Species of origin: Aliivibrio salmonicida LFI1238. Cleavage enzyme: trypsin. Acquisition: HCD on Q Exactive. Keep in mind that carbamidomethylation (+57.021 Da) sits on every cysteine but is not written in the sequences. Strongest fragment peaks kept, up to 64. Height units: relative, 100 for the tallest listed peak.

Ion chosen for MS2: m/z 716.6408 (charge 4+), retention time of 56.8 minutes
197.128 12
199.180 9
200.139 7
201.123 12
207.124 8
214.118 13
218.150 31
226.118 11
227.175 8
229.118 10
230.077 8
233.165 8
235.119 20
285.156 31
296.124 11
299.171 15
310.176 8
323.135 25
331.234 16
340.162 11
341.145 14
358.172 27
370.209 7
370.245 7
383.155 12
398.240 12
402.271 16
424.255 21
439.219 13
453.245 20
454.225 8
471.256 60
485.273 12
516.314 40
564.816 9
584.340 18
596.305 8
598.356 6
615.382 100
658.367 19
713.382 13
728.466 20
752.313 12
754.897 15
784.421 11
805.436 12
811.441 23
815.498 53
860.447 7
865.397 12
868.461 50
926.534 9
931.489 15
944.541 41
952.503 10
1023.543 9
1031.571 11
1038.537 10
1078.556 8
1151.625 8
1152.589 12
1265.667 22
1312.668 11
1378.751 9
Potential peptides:
1. DNKIIEAFFPHPVLNPSESLVNAIAK	99%
Modifications: none; Molecular formula: C132H207N33O38; Monoisotopic mass: 2862.5280 Da; Intensity explained: 78%; Backbone bonds with an ion: 21 of 25; Protein match: 2,3,4,5-tetrahydropyridine-2,6-dicarboxylate N-succinyltransferase (dapD, B6EGE4); Location: 23-48; Measured neutral mass: 2862.534 Da; Stretches of unproven order: D1-N2, P10-H11, P12-V13, A25-K26
Fragment annotation:
197.128: internal PV
199.180: internal II-CO
200.139: y2-H2O
201.123: y2-NH3
207.124: internal PH-CO
214.118: internal VN
218.150: y2
227.175: internal II
230.077: b2
235.119: internal PH
285.156: internal VNA
299.171: internal NAI
331.234: y3
340.162: b3-H2O
341.145: b3-NH3
358.172: b3
370.209: internal NAIA
398.240: internal LVNA
402.271: y4
424.255: internal PVLN
453.245: b4-H2O
454.225: b4-NH3
471.256: b4
516.314: y5
564.816: y11++
584.340: b5
598.356: y6-NH3
615.382: y6
658.367: internal PHPVLN
713.382: b6
728.466: y7
754.897: b13++
784.421: b7
811.441: b14++
815.498: y8
868.461: b15++
926.534: y9-H2O
931.489: b8
944.541: y9
1031.571: y10
1078.556: b9
1312.668: b11